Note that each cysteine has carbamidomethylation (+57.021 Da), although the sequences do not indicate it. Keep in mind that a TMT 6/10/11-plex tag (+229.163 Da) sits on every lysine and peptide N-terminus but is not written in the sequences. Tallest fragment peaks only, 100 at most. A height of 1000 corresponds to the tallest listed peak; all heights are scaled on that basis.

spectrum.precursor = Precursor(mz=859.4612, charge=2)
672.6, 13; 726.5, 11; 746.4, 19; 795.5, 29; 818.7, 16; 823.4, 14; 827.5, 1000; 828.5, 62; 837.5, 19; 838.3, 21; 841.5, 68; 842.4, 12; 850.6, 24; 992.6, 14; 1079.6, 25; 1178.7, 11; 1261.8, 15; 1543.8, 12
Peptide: YM[Oxidation]VSGTNVYGILR
How sure: high, 90%
Mods: oxidation on M2
Formula: C74[13C]4H125N18[15N]O22S
Monoisotopic mass: 1716.9072 Da
Precursor mass error: +0.4 ppm
Backbone bonds with an ion: 0 of 12
Source protein: GPI-anchor transamidase component GPAA1 (Gpaa1, Q9WTK3)
Species: Mus musculus
Neutral mass: 1716.908 Da
Peak identities:
850.6: prec-H2O++

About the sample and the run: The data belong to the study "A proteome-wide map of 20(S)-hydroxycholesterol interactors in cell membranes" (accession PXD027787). Source species: Mus musculus. Sample details: strain: NIH3T3; material: cell lysate; extract: biotinylated 20(S)-hydroxycholesterol probe pulldown; method: TMT6plex labelling, real-time search. Protein cleavage by trypsin. Fragmentation | CID. MS2 resolution: low (0.5 m/z tolerance).